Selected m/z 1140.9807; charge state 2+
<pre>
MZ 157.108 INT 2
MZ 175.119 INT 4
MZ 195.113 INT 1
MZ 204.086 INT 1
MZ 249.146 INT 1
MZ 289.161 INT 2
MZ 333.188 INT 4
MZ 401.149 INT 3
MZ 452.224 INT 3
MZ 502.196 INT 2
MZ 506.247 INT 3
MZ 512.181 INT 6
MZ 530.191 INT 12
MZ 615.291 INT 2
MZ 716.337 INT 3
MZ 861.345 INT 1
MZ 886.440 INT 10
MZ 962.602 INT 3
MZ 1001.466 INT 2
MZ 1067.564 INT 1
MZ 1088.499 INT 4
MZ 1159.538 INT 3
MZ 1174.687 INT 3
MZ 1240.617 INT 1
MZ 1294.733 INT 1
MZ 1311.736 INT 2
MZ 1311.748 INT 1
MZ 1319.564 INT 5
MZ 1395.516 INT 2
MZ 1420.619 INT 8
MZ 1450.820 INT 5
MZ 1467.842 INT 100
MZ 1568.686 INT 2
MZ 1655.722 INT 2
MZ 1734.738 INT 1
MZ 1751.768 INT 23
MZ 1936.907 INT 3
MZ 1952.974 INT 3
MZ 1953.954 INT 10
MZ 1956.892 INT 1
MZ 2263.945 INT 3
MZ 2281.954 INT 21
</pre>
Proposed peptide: C[Pyro-carbamidomethyl]EKEPSFTC[Carbamidomethyl]ASDGLTYYNR 70%
Observed mass: 2279.947 Da
Peak identities: 157.108 = y1-H2O, 175.119 = y1, 289.161 = y2, 401.149 = b3, 452.224 = y3, 502.196 = a4, 512.181 = b4-H2O, 530.191 = b4, 615.291 = y4, 716.337 = y5, 861.345 = b7, 886.440 = y7, 1001.466 = y8, 1088.499 = y9, 1159.538 = y10, 1319.564 = y11, 1395.516 = b12, 1420.619 = y12, 1734.738 = y15-NH3, 1751.768 = y15

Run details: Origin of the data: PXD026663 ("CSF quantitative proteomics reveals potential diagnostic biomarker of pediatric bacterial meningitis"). Species: Homo sapiens. Experimental condition: material: cerebrospinal fluid. The proteins were cleaved with trypsin. These spectra were measured on Q Exactive. Fragments with a clear isotope pattern were recalculated as singly charged ions.